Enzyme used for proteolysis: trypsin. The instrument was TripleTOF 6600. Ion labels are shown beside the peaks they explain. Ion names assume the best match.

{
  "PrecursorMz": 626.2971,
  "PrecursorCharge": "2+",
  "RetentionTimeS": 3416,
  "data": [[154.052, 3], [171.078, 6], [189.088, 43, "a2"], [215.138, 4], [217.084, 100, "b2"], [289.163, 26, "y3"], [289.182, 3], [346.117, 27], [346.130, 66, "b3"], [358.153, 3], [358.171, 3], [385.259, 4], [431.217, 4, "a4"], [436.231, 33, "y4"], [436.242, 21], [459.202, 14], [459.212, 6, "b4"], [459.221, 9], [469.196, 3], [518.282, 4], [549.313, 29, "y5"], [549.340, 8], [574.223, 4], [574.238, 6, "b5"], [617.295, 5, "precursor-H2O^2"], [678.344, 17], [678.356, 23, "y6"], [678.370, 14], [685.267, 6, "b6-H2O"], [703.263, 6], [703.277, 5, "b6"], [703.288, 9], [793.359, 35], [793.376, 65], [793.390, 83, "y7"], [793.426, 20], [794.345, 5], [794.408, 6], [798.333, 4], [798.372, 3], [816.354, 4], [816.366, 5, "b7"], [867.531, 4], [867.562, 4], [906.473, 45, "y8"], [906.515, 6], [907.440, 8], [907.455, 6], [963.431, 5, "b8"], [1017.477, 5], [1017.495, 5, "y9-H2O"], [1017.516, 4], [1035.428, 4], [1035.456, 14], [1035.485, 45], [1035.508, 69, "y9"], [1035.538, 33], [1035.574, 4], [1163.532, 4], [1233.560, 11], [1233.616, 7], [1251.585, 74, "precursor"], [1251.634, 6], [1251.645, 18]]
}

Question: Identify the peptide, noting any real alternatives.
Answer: SEQ[+0.9840]LDELFGGR [confident]

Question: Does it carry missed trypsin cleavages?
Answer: The peptide contains none.

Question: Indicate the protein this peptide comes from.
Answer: Vicilin C72 (P09801), residues 336 to 346 (shared; other genes: 7).

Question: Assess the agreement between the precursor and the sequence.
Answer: The theoretical value, m/z 626.2962, yields a relative error of +1.4 ppm.